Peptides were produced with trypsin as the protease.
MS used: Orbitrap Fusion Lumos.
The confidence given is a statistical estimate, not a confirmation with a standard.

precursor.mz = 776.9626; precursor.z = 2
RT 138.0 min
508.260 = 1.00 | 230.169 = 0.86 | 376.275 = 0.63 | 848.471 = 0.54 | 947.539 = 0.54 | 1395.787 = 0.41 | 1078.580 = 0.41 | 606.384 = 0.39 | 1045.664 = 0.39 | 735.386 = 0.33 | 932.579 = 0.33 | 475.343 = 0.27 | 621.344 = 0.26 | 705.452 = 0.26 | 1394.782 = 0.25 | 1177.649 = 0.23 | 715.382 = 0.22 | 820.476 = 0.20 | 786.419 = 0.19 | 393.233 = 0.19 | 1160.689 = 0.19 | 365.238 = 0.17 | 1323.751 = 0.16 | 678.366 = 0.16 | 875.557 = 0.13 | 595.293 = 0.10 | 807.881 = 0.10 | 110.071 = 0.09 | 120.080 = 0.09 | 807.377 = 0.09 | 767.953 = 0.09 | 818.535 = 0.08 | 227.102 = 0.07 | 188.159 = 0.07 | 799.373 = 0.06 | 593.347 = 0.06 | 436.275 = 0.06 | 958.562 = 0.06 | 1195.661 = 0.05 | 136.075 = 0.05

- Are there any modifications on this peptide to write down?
  Yes (a TMT 6/10/11-plex tag on the N-terminus and a TMT 6/10/11-plex tag on K10).

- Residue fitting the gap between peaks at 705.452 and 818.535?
  The separation is 113.083, consistent with leucine or isoleucine (L/I) at residue mass 113.084.

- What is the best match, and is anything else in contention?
  [+229.1629]-YDLGGLVMVK[+229.1629]
Probability: 99%

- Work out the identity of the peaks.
  b2 at 508.260 | tag ion at 230.169 | y1 at 376.275 | b6 at 848.471 | b7 at 947.539 | b8 at 1078.580 | y3 at 606.384 | y8 at 1045.664 | b5 at 735.386 | y7 at 932.579 | y2 at 475.343 | b3 at 621.344 | y4 at 705.452 | b9 at 1177.649 | a6 at 820.476 | b1 at 393.233 | y9 at 1160.689 | a1 at 365.238 | b4 at 678.366 | y6 at 875.557 | precursor-H2O++ at 767.953 | y5 at 818.535 | a3 at 593.347 | imm Y at 136.075